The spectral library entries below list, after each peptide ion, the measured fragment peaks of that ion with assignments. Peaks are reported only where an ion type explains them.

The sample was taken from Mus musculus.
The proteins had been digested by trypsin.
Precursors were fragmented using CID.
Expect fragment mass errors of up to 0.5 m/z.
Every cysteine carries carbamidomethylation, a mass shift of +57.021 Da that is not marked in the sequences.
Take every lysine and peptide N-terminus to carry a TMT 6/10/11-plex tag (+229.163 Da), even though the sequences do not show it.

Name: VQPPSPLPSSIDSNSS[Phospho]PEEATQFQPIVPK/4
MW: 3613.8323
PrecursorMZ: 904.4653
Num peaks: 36
391.9 325 y_5++
457.1 281 b_2
458.0 50 b_2 iso1
473.2 758 y_2
474.3 143 y_2 iso1
572.2 145 y_3
573.1 42 y_3 iso1
643.8 39 y_9++
679.3 68 y_10++
685.3 39 y_4
738.2 121 b_5
739.3 41 b_5 iso1
768.0 90 b_13++
782.3 999 y_5
783.3 296 y_5 iso1
824.7 51 b_14++
857.0 153 y_13++
868.3 198 b_15++
880.0 84 parent-H3PO4++++
910.4 43 y_6
948.3 476 b_7
949.3 167 b_7 iso1
984.4 148 y_15++
1040.6 84 y_16++ or y_7-NH3
1080.6 49 b_19-H3PO4++
1084.5 95 y_17++
1132.5 65 b_9
1142.0 235 y_18++
1165.2 90 b_20++
1198.4 57 y_19++
1206.5 44 b_21-H2O++
1215.6 55 b_21++
1332.5 43 b_11
1353.1 145 b_23++
1417.2 165 b_24++
1447.5 48 b_12
Posterior probability: 0.90

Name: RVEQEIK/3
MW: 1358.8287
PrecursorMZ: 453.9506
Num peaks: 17
307.8 731 b_3++
371.6 196 b_4++
376.2 999 y_1
377.2 166 y_1 iso1
436.2 760 b_5++
448.2 748 parent-H2O+++
468.2 213 b_2-NH3
469.2 58 b_2-NH3 iso1
489.2 803 y_2
490.3 138 y_2 iso1
493.0 208 b_6++
597.1 239 b_3-NH3
598.2 50 b_3-NH3 iso1
614.2 76 b_3
618.1 291 y_3
619.2 110 y_3 iso1
746.1 209 y_4
Posterior probability: 0.99